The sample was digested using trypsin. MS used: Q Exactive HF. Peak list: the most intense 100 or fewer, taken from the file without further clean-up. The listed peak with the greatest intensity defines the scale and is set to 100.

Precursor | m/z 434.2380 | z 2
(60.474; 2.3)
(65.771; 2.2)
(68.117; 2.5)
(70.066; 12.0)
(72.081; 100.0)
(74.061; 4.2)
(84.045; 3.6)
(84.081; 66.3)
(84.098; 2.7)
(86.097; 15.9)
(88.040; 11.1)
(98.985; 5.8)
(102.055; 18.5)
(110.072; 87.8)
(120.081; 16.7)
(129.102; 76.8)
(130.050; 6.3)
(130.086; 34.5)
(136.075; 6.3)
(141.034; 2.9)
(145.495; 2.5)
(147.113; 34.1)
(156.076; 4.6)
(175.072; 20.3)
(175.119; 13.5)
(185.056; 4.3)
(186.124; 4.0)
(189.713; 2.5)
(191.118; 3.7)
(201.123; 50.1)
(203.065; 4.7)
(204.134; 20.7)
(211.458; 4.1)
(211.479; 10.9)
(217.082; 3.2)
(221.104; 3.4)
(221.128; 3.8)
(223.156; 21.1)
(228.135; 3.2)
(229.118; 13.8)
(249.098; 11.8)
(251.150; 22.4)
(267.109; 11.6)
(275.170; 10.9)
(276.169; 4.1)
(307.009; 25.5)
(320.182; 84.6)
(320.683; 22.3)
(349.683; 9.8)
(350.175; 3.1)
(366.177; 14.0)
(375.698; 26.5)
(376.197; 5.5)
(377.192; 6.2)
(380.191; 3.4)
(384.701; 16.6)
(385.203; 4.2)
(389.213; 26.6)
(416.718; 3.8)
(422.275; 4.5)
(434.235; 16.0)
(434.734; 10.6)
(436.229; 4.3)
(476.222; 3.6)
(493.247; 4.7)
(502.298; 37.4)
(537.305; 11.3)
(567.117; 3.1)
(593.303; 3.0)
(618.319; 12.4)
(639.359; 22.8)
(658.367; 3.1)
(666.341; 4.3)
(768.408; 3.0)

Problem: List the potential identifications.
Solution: VEHLNAGK
Est. probability: 99%

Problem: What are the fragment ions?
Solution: Imm-V at 72.081, Imm-E-H2O at 84.045, Imm-K-NH3 at 84.081, Imm-L/I at 86.097, Imm-E at 102.055, Imm-H at 110.072, y1-H2O at 129.102, y1-NH3 at 130.086, y1 at 147.113, y2-H2O at 186.124, a2 at 201.123, y2 at 204.134, int HL-CO at 223.156, int LN at 228.135, b2 at 229.118, int EH-H2O at 249.098, int HL at 251.150, int EH at 267.109, y3 at 275.170, y6^2 at 320.182, y6^2+i at 320.683, b3 at 366.177, y7-H2O^2 at 375.698, y7-H2O^2+i at 376.197, int EHL at 380.191, y7^2 at 384.701, y7^2+i at 385.203, y4 at 389.213, precursor^2 at 434.235, precursor^2+i at 434.734, int HLNA at 436.229, y5 at 502.298, b5 at 593.303, y6 at 639.359

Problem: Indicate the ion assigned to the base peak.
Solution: m/z 72.081, ion Imm-V, the immonium ion of valine.

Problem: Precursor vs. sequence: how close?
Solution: Compared with the calculated m/z (434.2378), the error amounts to +0.5 ppm.